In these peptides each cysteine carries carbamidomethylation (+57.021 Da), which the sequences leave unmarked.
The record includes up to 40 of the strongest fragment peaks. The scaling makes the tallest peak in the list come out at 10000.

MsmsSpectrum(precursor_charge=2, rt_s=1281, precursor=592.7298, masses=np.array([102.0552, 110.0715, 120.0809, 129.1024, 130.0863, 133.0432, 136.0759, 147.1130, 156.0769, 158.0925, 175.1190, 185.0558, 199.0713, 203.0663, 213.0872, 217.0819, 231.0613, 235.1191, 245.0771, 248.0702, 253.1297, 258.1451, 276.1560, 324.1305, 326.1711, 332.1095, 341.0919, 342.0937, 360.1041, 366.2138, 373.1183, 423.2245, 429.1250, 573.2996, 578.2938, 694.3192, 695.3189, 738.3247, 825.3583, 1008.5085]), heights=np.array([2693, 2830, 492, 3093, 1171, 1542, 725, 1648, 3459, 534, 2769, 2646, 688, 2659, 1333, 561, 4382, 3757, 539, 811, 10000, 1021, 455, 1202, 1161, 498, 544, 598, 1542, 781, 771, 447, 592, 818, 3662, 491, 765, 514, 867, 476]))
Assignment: DDESCPDLPH
Match probability: 0.99
Also possible: -
Elemental formula: C47H69N13O21S; Calculated monoisotopic mass: 1183.4452 Da; Mass error: -0.1 ppm; Intensity explained: 71%; Bonds covered: 7 of 9; Taxon: Homo sapiens; Order taken from the database: P6-D7
Matched peaks:
* 156.08 = y1
* 253.13 = y2
* 366.21 = y3
* 578.29 = y5
* 738.32 = y6
* 825.36 = y7
* 231.06 = b2
* 360.10 = b3
* 235.12 = y2-H2O
* 342.09 = b3-H2O
* 429.13 = b4-H2O
* 203.07 = a2
* 332.11 = a3
* 199.07 = internal ES-H2O
* 213.09 = internal PD
* 217.08 = internal ES
* 245.08 = internal DE
* 248.07 = internal SC
* 326.17 = internal PDL
* 373.12 = internal CPD
* 423.22 = internal PDLP
* 102.06 = imm E
* 110.07 = imm H
* 133.04 = imm C(cam)

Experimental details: The sample analysed here came from Homo sapiens. Sample conditions: clinical group: histologically normal; time: adult; material: adrenal gland; extract: basic reversed-phase peptide fractionation; method: basic reversed-phase fractionation, LTQ Orbitrap Velos; fraction: 35. Peptide fragmentation: HCD.